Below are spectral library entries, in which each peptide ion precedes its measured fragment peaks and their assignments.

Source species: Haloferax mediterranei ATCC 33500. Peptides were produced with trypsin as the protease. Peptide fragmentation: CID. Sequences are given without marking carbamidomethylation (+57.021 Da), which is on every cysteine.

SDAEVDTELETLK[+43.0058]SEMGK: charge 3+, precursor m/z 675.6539
936.4779 (I=37) y8
876.9287 (I=24)
847.3293 (I=16) b8
836.4330 (I=17)
722.3467 (I=33) y6
718.2865 (I=22) b7
705.3270 (I=20) y6-NH3
669.6494 (I=21) precursor-H2O+++
655.0014 (I=16)
643.3082 (I=25)
600.3560 (I=19)
574.2366 (I=19)
551.2484 (I=26) y5
484.2032 (I=17) b5-H2O
478.2253 (I=21)
425.1797 (I=16)
403.1435 (I=45) b4
385.1320 (I=31) b4-H2O
375.1460 (I=25)
357.1342 (I=18)
335.1715 (I=16) y3
330.1609 (I=17)
316.1466 (I=22) internal VDT
316.1088 (I=34)
298.1345 (I=20)
204.1331 (I=34) y2
203.0683 (I=35) b2
201.0852 (I=18) internal AE
183.0779 (I=19)
175.0699 (I=27) a2
157.0580 (I=17)
130.0473 (I=17)
127.0861 (I=18)
102.0686 (I=20)
102.0544 (I=59) immonium E
86.0961 (I=100) immonium L/I
74.0599 (I=18) y1++
72.0804 (I=28) immonium V
70.0641 (I=18)
56.0472 (I=21)
Reliability: 90%